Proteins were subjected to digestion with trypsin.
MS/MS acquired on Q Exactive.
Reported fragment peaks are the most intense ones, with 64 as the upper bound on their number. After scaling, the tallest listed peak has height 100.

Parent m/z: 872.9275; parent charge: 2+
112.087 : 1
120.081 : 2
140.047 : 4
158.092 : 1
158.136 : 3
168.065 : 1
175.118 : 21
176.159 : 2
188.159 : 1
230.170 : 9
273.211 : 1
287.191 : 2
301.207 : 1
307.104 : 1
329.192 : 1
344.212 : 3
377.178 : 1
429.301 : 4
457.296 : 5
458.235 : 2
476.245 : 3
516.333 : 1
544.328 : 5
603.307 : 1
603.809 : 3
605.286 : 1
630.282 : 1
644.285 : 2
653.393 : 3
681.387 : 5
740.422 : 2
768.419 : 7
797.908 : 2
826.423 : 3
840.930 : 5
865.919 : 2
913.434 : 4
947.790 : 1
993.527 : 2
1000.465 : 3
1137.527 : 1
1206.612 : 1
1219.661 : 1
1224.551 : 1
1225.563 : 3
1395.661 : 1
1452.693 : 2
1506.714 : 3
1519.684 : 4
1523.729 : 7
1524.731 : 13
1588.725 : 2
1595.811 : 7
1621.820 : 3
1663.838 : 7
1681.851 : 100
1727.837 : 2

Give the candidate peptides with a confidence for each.
[TMT6plex]-GGLSHSPQM[Oxidation]EVSDR
Match confidence: 99%

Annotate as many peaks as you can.
m/z 112.087: imm(R-NH3)
m/z 158.092: y1-NH3
m/z 175.118: y1
m/z 230.170: whole tag
m/z 287.191: b1
m/z 344.212: b2
m/z 377.178: y3
m/z 429.301: a3
m/z 457.296: b3
m/z 458.235: y4-H2O
m/z 476.245: y4
m/z 516.333: a4
m/z 544.328: b4
m/z 605.286: y5
m/z 653.393: a5
m/z 681.387: b5
m/z 740.422: a6
m/z 768.419: b6
m/z 840.930: prec-CH4SO++
m/z 913.434: y8-CH4SO
m/z 993.527: b8
m/z 1000.465: y9-CH4SO
m/z 1137.527: y10-CH4SO
m/z 1224.551: y11-CH4SO

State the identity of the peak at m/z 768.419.
At m/z 768.419: b6, corresponding to the first 6 residues (GGLSHS), charge 1+.

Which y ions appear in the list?
y1, y3, y4 and y5.